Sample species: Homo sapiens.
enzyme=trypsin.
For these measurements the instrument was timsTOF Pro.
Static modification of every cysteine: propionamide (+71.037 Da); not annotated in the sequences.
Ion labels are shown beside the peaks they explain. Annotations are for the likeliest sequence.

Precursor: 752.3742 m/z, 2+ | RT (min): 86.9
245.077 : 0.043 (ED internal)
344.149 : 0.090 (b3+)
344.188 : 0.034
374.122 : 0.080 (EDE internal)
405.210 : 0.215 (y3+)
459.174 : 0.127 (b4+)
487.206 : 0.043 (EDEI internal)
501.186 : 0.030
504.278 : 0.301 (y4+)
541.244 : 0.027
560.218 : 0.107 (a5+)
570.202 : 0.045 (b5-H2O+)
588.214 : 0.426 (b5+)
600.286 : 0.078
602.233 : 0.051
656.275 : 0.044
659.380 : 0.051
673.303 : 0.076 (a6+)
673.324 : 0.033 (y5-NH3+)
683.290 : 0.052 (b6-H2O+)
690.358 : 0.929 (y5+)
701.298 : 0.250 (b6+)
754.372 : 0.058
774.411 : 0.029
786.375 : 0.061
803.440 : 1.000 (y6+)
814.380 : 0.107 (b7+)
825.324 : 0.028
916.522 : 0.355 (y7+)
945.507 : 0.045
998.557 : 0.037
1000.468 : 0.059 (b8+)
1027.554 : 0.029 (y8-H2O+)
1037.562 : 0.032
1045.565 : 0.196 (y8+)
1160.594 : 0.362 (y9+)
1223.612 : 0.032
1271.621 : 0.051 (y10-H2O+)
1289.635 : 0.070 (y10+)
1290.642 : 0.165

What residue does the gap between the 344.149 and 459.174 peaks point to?
It works out to 115.025, which fits aspartate (D) (residue mass 115.027).

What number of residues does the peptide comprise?
A total of 12 residues.

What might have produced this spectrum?
* DVEDEILWVTER (confidence 0.99)

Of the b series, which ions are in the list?
b3, b4, b5, b6, b7 and b8.

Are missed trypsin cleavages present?
Zero.

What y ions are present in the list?
y3, y4, y5, y6, y7, y8, y9 and y10.

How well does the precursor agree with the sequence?
Theoretical m/z 752.3699; mass error +5.7 ppm.